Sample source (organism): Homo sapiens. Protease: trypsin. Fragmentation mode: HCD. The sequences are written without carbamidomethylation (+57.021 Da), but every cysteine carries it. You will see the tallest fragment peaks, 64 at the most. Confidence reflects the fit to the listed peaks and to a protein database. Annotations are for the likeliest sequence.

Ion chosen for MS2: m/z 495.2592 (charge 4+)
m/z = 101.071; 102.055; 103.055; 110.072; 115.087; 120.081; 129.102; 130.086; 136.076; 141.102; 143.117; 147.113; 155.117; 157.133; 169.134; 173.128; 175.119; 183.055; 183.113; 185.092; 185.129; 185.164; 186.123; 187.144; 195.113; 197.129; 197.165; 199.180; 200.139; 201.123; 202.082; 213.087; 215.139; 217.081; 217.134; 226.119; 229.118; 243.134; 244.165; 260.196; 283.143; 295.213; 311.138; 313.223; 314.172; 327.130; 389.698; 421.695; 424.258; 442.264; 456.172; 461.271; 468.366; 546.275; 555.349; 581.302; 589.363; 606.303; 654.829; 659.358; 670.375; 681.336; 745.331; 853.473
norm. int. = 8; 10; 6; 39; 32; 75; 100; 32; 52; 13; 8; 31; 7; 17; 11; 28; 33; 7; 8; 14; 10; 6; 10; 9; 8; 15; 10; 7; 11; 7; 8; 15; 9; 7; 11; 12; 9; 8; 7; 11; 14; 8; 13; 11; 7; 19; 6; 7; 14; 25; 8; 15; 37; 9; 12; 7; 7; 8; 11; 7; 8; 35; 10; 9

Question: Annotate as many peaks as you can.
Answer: y1 +K 147.113 | y2 +L 260.196 | y4 +SN 461.271 | y5 +K 589.363 | y5³⁺ 197.129 | y7 +TY 853.473 | y10²⁺ +DNE 606.303 | y11²⁺ +P 654.829 | b2 +KA 200.139 | b3 +L 313.223 | b4 +E 442.264 | b5 +L 555.349 | b6 +D 670.375 | y1-H2O 129.102 | y1-NH3 130.086 | b2-NH3 183.113 | b3-H2O 295.213 | b4-H2O 424.258 | internal ALE 314.172 | internal PDN 327.130 | internal PDNE 456.172 | immonium E 102.055 | immonium Y 136.076

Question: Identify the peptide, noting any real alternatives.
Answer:
- KALELDPDNETYKSNLK (99%)

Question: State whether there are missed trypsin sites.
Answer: 2 left uncut: after K1 and K13.

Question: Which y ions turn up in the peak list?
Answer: y1, y2, y4, y5, y7, y10 and y11.

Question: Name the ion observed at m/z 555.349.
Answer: The ion b5 accounts for m/z 555.349: the first 5 residues (KALEL), charge 1+.